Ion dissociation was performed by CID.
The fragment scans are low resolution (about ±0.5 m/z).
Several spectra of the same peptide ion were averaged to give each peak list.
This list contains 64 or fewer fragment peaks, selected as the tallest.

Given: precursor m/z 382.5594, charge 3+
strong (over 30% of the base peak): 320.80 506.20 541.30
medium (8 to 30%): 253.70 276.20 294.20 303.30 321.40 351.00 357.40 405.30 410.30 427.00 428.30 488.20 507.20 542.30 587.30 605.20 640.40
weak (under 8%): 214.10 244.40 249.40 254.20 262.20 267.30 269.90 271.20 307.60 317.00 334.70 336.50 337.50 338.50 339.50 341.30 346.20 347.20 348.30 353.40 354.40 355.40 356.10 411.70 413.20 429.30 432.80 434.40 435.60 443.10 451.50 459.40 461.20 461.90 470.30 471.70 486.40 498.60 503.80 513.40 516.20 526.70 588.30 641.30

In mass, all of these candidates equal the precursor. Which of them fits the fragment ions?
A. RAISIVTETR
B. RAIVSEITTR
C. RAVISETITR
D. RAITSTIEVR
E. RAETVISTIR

(A)
Matching b and y ions: 15 for A, 6 for B, 6 for C, 4 for D and 4 for E.

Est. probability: 99%
What each peak is:
  506.20 y4
  541.30 b5
  320.80 b6^2
  303.30 y5^2
  428.30 b4
  405.30 y3
  542.30 b5 iso1
  253.70 y4^2
  640.40 b6
  507.20 y4 iso1
  276.20 y2
  488.20 y4-H2O
  410.30 b4-H2O
  605.20 y5
  427.00 b8-H2O^2
  341.30 b3
  641.30 b6 iso1
  429.30 b4 iso1